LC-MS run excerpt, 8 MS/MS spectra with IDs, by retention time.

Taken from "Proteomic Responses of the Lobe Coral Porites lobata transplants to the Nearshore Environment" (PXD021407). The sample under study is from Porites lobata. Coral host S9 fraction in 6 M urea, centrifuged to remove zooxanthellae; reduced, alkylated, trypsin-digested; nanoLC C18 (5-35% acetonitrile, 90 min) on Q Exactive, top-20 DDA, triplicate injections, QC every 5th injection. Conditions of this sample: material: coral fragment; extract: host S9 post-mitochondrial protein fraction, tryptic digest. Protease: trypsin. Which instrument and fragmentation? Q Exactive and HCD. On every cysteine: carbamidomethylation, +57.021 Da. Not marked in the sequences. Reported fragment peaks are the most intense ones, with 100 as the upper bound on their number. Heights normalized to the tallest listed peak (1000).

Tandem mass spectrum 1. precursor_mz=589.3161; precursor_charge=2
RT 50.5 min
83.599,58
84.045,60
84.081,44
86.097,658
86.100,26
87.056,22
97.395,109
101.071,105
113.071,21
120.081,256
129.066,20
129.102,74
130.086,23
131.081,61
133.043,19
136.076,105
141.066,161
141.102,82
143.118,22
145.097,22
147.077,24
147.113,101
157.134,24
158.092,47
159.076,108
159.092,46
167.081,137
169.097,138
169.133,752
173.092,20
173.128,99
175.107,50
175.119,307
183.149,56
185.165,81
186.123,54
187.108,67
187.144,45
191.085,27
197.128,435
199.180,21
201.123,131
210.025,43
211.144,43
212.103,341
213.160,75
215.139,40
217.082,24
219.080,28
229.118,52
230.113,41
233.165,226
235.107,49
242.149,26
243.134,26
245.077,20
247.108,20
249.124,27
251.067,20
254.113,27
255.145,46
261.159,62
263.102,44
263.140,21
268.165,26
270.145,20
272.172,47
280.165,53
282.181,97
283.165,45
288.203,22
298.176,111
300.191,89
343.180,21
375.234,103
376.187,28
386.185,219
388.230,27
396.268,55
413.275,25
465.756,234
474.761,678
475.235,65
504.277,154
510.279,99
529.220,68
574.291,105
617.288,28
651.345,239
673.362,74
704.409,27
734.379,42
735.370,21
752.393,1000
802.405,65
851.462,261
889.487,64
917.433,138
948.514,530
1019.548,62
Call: ASAPVTFESIR (confident, 99%)
Modifications: none
Calculated mass: 1176.6139 Da
Share of listed intensity explained: 68%
Species: Porites lobata
Neutral mass: 1176.618 Da
Ions assigned: 175.119 [y1] | 288.203 [y2] | 375.234 [y3] | 504.277 [y4] | 651.345 [y5] | 752.393 [y6] | 851.462 [y7] | 948.514 [y8] | 474.761 [y8++] | 1019.548 [y9] | 510.279 [y9++] | 159.076 [b2] | 230.113 [b3] | 158.092 [y1-NH3] | 734.379 [y6-H2O] | 735.370 [y6-NH3] | 465.756 [y8-H2O++] | 141.066 [b2-H2O] | 212.103 [b3-H2O] | 131.081 [a2] | 141.102 [internal AP-CO] | 169.097 [internal AP] | 169.133 [internal PV-CO] | 173.128 [internal VT-CO] | 197.128 [internal PV] | 201.123 [internal VT] | 217.082 [internal ES] | 249.124 [internal TF] | 268.165 [internal APV] | 280.165 [internal PVT-H2O] | 298.176 [internal PVT] | 574.291 [internal PVTFE] | 84.045 [imm. E-H2O] | 86.097 [imm. L/I] | 120.081 [imm. F]

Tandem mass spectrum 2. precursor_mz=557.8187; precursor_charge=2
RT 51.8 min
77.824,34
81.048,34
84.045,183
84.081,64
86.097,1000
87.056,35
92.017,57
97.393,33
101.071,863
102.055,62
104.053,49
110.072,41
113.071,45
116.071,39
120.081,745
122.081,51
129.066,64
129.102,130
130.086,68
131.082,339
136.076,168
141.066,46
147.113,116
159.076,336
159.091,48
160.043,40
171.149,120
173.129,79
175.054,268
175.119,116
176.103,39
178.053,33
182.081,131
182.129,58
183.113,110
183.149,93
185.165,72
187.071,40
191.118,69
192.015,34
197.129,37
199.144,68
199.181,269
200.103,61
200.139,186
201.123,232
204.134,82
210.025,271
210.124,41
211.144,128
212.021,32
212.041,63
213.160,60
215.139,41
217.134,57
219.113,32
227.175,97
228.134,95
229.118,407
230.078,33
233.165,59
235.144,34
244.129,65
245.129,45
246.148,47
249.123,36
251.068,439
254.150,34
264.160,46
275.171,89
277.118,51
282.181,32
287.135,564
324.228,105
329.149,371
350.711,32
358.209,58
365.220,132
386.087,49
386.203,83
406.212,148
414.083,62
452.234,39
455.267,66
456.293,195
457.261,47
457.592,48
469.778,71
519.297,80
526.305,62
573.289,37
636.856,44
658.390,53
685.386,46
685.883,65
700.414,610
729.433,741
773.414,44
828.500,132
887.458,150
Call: SAQVPLIMAGK (confident, 99%)
Modifications: none
Calculated mass: 1113.6216 Da
Share of listed intensity explained: 41%
Species: Porites lobata
Neutral mass: 1113.623 Da
Ions assigned: 147.113 [y1] | 204.134 [y2] | 275.171 [y3] | 406.212 [y4] | 519.297 [y5] | 729.433 [y7] | 365.220 [y7++] | 828.500 [y8] | 159.076 [b2] | 287.135 [b3] | 386.203 [b4] | 129.102 [y1-H2O] | 130.086 [y1-NH3] | 141.066 [b2-H2O] | 131.082 [a2] | 358.209 [a4] | 324.228 [internal PLI] | 455.267 [internal PLIM] | 526.305 [internal PLIMA] | 84.045 [imm. Q-NH3] | 84.081 [imm. K-NH3] | 86.097 [imm. L/I] | 101.071 [imm. Q] | 104.053 [imm. M]

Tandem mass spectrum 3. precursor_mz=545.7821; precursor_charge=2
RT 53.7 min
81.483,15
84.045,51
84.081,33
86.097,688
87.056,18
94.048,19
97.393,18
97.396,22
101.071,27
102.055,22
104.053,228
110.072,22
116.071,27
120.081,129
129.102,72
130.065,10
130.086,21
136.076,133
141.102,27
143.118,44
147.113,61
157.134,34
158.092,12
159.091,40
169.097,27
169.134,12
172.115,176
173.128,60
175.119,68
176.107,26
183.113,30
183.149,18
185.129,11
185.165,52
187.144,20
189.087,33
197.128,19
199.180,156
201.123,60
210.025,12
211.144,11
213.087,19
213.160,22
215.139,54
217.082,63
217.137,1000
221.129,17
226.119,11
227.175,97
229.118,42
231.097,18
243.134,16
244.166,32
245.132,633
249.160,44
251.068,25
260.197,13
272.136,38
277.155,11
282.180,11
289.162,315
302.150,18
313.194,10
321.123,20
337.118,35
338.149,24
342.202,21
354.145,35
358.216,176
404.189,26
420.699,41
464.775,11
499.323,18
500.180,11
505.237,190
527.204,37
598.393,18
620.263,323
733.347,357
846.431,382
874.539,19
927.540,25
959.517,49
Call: MLLLDTDNR (confident, 99%)
Modifications: none
Calculated mass: 1089.5488 Da
Share of listed intensity explained: 72%
Species: Porites lobata
Neutral mass: 1089.550 Da
Ions assigned: 175.119 [y1] | 289.162 [y2] | 404.189 [y3] | 505.237 [y4] | 620.263 [y5] | 733.347 [y6] | 846.431 [y7] | 959.517 [y8] | 245.132 [b2] | 358.216 [b3] | 158.092 [y1-NH3] | 272.136 [y2-NH3] | 217.137 [a2] | 189.087 [internal DT-CO] | 199.180 [internal LL-CO] | 201.123 [internal LD-CO] | 217.082 [internal DT] | 227.175 [internal LL] | 229.118 [internal LD] | 342.202 [internal LLD] | 86.097 [imm. L/I] | 87.056 [imm. N] | 104.053 [imm. M]

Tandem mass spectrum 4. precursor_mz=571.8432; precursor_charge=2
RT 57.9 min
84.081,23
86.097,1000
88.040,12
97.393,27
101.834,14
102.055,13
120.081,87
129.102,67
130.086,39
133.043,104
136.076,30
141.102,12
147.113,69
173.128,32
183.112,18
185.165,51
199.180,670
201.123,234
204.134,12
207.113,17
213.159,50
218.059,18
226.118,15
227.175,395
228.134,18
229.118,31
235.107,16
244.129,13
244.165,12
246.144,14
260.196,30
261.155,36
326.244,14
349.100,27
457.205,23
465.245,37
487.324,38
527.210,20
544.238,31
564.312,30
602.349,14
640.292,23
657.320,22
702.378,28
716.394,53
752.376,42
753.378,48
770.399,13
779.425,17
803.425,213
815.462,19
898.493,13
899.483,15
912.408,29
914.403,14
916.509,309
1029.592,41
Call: ILLSNDNLLK (confident, 99%)
Modifications: none
Calculated mass: 1141.6707 Da
Share of listed intensity explained: 79%
Species: Porites lobata
Neutral mass: 1141.672 Da
Ions assigned: 147.113 [y1] | 260.196 [y2] | 487.324 [y4] | 602.349 [y5] | 716.394 [y6] | 803.425 [y7] | 916.509 [y8] | 1029.592 [y9] | 227.175 [b2] | 770.399 [b7] | 129.102 [y1-H2O] | 130.086 [y1-NH3] | 898.493 [y8-H2O] | 899.483 [y8-NH3] | 753.378 [b7-NH3] | 199.180 [a2] | 173.128 [internal LS-CO] | 183.112 [internal LS-H2O] | 201.123 [internal LS] | 228.134 [internal NL] | 457.205 [internal NDNL] | 84.081 [imm. K-NH3] | 86.097 [imm. L/I] | 88.040 [imm. D]
Probable co-eluting peptide: DLCGMVGFNK [z=2] - 229.118 [b2] | 261.155 [y2] | 465.245 [y4] | 564.312 [y5] | 752.376 [y7] | 912.408 [y8]

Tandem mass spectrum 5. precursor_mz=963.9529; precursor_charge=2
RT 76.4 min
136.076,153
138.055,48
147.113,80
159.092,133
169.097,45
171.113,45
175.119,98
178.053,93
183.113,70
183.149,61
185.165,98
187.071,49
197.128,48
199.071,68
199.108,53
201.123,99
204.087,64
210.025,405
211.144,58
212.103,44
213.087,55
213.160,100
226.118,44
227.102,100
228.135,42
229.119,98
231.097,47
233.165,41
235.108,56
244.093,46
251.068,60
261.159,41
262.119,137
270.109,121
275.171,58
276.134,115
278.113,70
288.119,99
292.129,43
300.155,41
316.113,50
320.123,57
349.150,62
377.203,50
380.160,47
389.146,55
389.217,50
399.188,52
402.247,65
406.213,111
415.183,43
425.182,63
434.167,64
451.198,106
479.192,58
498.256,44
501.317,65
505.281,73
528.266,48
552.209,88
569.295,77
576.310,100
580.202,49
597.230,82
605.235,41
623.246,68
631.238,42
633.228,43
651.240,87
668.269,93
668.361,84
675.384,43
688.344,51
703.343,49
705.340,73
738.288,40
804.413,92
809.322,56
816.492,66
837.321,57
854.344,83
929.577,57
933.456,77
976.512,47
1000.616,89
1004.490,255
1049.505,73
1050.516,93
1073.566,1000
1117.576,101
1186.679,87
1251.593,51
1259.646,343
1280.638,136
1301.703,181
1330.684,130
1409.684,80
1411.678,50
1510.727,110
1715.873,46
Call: GDFNYAWPTAEVAVMGAK (confident, 99%)
Modifications: none
Calculated mass: 1925.8982 Da
Share of listed intensity explained: 38%
Species: Porites lobata
Neutral mass: 1925.891 Da
Ions assigned: 147.113 [y1] | 275.171 [y3] | 406.213 [y4] | 505.281 [y5] | 576.310 [y6] | 675.384 [y7] | 976.512 [y10] | 1073.566 [y11] | 1259.646 [y12] | 1330.684 [y13] | 320.123 [b3] | 434.167 [b4] | 597.230 [b5] | 668.269 [b6] | 854.344 [b7] | 201.123 [y2-NH3] | 580.202 [b5-NH3] | 651.240 [b6-NH3] | 837.321 [b7-NH3] | 292.129 [a3] | 300.155 [internal AEV] | 349.150 [internal NYA] | 399.188 [internal PTAE] | 425.182 [internal FNY] | 498.256 [internal PTAEV] | 569.295 [internal PTAEVA] | 136.076 [imm. Y] | 159.092 [imm. W]

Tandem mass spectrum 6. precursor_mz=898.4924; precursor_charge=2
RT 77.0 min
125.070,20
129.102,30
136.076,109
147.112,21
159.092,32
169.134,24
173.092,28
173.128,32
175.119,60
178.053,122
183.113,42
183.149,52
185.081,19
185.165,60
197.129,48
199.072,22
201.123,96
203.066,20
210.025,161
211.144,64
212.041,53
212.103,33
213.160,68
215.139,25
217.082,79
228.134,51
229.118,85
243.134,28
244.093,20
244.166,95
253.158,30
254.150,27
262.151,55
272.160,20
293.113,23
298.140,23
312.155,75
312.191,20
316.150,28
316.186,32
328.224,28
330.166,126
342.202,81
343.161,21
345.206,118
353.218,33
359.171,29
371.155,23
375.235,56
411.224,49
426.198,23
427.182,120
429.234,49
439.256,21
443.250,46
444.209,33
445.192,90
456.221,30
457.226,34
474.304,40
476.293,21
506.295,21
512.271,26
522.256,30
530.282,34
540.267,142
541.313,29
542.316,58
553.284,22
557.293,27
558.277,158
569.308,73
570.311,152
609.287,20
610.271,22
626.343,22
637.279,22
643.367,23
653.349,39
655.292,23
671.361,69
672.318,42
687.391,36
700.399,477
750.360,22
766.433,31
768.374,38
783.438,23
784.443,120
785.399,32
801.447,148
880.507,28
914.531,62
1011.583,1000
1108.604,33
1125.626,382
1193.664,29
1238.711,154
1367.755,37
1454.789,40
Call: LDISELNPLTPEVISR (confident, 99%)
Modifications: none
Calculated mass: 1794.9727 Da
Share of listed intensity explained: 68%
Species: Porites lobata
Neutral mass: 1794.970 Da
Ions assigned: 175.119 [y1] | 262.151 [y2] | 375.235 [y3] | 474.304 [y4] | 700.399 [y6] | 801.447 [y7] | 914.531 [y8] | 1011.583 [y9] | 506.295 [y9++] | 1125.626 [y10] | 1238.711 [y11] | 1367.755 [y12] | 1454.789 [y13] | 784.443 [y14++] | 229.118 [b2] | 342.202 [b3] | 429.234 [b4] | 558.277 [b5] | 671.361 [b6] | 785.399 [b7] | 783.438 [y7-H2O] | 1108.604 [y10-NH3] | 411.224 [b4-H2O] | 540.267 [b5-H2O] | 653.349 [b6-H2O] | 768.374 [b7-NH3] | 201.123 [a2] | 530.282 [a5] | 643.367 [a6] | 183.149 [internal PL-CO] | 185.165 [internal VI-CO] | 197.129 [internal LT-H2O] | 199.072 [internal SE-H2O] | 211.144 [internal PL] | 212.103 [internal NP] | 213.160 [internal VI] | 215.139 [internal LT] | 217.082 [internal SE] | 228.134 [internal LN] | 243.134 [internal EL] | 298.140 [internal DIS-H2O] | 312.155 [internal ISE-H2O] | 312.191 [internal PLT] | 316.150 [internal DIS] | 330.166 [internal ISE] | 439.256 [internal PEVI] | 443.250 [internal ISEL] | 444.209 [internal SELN] | 445.192 [internal DISE]

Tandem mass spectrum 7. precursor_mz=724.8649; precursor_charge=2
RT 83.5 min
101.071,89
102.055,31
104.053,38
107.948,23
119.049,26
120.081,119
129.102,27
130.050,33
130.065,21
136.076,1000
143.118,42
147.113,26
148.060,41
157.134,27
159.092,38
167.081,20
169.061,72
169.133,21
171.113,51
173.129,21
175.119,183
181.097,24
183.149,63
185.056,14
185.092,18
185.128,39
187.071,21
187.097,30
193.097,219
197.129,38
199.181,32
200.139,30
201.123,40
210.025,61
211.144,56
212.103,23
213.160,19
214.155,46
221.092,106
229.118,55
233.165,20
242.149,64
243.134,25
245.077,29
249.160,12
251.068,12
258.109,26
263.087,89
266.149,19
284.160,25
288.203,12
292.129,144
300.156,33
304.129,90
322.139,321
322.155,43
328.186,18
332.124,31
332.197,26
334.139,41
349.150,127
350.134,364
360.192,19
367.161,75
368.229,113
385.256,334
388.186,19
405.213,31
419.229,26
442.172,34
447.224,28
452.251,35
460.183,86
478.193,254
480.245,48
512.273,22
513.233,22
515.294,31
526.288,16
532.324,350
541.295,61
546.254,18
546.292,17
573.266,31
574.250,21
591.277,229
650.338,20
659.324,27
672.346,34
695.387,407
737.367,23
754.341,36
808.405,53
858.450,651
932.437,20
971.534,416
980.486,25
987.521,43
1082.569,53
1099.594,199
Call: [Acetyl]-SGYQLYYFPIR (confident, 99%)
Modifications: acetylation on the N-terminus
Calculated mass: 1447.7136 Da
Share of listed intensity explained: 76%
Species: Porites lobata
Neutral mass: 1447.715 Da
Ions assigned: 175.119 [y1] | 288.203 [y2] | 385.256 [y3] | 532.324 [y4] | 695.387 [y5] | 858.450 [y6] | 971.534 [y7] | 1099.594 [y8] | 130.050 [b1] | 187.071 [b2] | 350.134 [b3] | 478.193 [b4] | 591.277 [b5] | 754.341 [b6] | 368.229 [y3-NH3] | 515.294 [y4-NH3] | 1082.569 [y8-NH3] | 169.061 [b2-H2O] | 332.124 [b3-H2O] | 460.183 [b4-H2O] | 573.266 [b5-H2O] | 574.250 [b5-NH3] | 102.055 [a1] | 322.139 [a3] | 183.149 [internal PI-CO] | 193.097 [internal GY-CO] | 211.144 [internal PI] | 214.155 [internal QL-CO] | 221.092 [internal GY] | 242.149 [internal QL] | 292.129 [internal YQ] | 349.150 [internal GYQ] | 405.213 [internal YQL] | 101.071 [imm. Q] | 120.081 [imm. F] | 136.076 [imm. Y]

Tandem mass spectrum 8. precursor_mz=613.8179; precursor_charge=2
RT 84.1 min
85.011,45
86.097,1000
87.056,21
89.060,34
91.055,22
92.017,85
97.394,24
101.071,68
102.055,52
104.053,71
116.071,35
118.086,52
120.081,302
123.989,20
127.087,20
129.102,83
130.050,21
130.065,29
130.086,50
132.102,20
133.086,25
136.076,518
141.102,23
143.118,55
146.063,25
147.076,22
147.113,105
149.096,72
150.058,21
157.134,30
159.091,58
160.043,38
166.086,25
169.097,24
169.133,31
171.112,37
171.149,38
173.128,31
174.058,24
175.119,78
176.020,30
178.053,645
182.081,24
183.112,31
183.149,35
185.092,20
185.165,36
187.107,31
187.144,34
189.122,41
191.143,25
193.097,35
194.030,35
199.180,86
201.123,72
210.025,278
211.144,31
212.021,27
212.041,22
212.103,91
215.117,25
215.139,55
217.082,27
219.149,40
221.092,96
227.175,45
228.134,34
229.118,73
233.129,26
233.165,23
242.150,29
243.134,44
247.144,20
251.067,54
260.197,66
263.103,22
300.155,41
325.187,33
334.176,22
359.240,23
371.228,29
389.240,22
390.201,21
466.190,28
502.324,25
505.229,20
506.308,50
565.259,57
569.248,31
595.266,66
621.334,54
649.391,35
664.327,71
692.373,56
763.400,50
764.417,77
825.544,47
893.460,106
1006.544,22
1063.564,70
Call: YGIEDFLELK (confident, 99%)
Modifications: none
Calculated mass: 1225.6231 Da
Share of listed intensity explained: 42%
Species: Porites lobata
Neutral mass: 1225.621 Da
Ions assigned: 147.113 [y1] | 260.197 [y2] | 389.240 [y3] | 502.324 [y4] | 649.391 [y5] | 764.417 [y6] | 893.460 [y7] | 1006.544 [y8] | 1063.564 [y9] | 221.092 [b2] | 334.176 [b3] | 129.102 [y1-H2O] | 130.086 [y1-NH3] | 371.228 [y3-H2O] | 193.097 [a2] | 300.155 [internal GIE] | 390.201 [internal FLE] | 505.229 [internal IEDF] | 86.097 [imm. L/I] | 102.055 [imm. E] | 120.081 [imm. F] | 136.076 [imm. Y]